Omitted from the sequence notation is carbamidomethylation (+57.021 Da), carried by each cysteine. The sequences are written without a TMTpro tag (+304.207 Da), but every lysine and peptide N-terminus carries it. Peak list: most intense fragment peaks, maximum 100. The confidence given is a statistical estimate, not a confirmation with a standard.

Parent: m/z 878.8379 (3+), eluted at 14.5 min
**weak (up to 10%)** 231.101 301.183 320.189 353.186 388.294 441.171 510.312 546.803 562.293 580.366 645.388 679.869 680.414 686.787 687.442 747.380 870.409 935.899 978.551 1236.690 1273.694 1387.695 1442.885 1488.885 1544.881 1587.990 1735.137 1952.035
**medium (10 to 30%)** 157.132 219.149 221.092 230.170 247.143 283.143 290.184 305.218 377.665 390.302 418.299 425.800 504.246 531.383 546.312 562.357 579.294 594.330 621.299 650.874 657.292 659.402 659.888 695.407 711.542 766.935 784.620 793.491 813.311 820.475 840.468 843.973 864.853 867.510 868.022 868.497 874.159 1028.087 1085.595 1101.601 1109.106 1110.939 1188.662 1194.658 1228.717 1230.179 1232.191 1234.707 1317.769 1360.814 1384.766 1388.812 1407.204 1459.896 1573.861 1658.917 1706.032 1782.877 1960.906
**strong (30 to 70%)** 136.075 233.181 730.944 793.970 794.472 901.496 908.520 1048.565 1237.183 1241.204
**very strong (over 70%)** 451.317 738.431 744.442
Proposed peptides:
1) IISSDRDLLAVVFYGTEK (0.99)
Chemical formula: C108[13C]14H198N24[15N]4O35 | Mass error: -0.3 ppm | Intensity explained: 39% | Protein match: X-ray repair cross-complementing protein 6 (XRCC6, P12956) | Precursor neutral mass: 2633.492 Da | Stretches of unproven order: S3-D5, G15-T16
Labelled peaks: [(136.075, "imm. Y"), (390.302, "a1"), (418.299, "b1"), (451.317, "y1"), (531.383, "b2"), (546.312, "b7 2+"), (562.357, "y2-H2O"), (580.366, "y2"), (594.330, "b8-NH3 2+"), (650.874, "b9-NH3 2+"), (687.442, "b4-H2O"), (738.431, "y4"), (744.442, "b11 2+"), (793.970, "b12 2+"), (794.472, "b12 2+ M+1"), (820.475, "b5"), (867.510, "b13 2+"), (901.496, "y5"), (1028.087, "b16 2+"), (1048.565, "y6"), (1109.106, "y17 2+"), (1317.769, "b9"), (1360.814, "a10"), (1388.812, "b10"), (1658.917, "y12")]

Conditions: The biological material was derived from Homo sapiens. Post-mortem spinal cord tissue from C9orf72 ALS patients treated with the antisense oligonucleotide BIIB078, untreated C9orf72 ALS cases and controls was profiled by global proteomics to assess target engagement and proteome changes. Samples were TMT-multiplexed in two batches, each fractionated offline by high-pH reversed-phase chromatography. The sample: run type: fraction series; material: spinal cord tissue; extract: high-pH reversed-phase peptide fraction; fraction: 25. Proteolytic enzyme: trypsin. Note that the data were acquired on Orbitrap Astral with HCD fragmentation.